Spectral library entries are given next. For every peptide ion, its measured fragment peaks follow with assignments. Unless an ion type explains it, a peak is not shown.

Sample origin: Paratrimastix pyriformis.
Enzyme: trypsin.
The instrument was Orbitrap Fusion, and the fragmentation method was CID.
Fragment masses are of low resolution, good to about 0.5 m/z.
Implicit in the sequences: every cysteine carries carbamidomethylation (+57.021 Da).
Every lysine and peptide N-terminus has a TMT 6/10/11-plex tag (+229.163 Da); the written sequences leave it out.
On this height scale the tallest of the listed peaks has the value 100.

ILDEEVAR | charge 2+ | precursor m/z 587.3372
175.2 9 y1
315.3 10 a1
328.2 3 y3-NH3
343.3 16 b1
345.3 24 y3
456.4 12 b2
474.3 24 y4
571.3 100 b3
572.4 7 b3 isotope
578.3 12 precursor-H2O++
603.3 82 y5
604.4 6 y5 isotope
700.5 27 b4
718.3 11 y6
801.5 6 a5
829.5 54 b5
831.4 34 y7
928.6 26 b6
999.6 23 b7
Match probability: 99%

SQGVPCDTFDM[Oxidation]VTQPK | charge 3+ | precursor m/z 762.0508
376.3 3 y1
445.2 3 b2
473.3 100 y2
601.4 90 y3 or b4
702.5 19 y4
703.6 5 y4 isotope
742.6 19 b11++
783.1 3 b12-H2O++
792.2 32 b12++
833.7 17 b13-H2O++ or y12-H2O++
842.6 28 y12++ or b13++
897.8 14 b14-H2O++ or b14-NH3++
906.8 20 b14++
1074.6 3 b8
1221.7 4 b9
1222.7 3 b9 isotope
Match probability: 99%

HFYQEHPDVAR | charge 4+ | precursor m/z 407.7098
136.1 4 imm(Y)
184.3 3 b1++
246.2 3 y2
257.9 4 b2++
279.3 100 y5++
345.3 14 y3
347.8 3 y6++
358.1 9 b6+++
367.3 31 b1
368.3 4 b1 isotope
421.4 13 y10+++
460.3 17 y4
461.4 4 y4 isotope
467.7 48 b5++
476.4 12 y8++
536.4 54 b6++
557.8 50 y9++
631.5 6 y10++
677.3 3 b3
805.5 3 b4
934.5 11 b5
935.6 4 b5 isotope
Match probability: 99%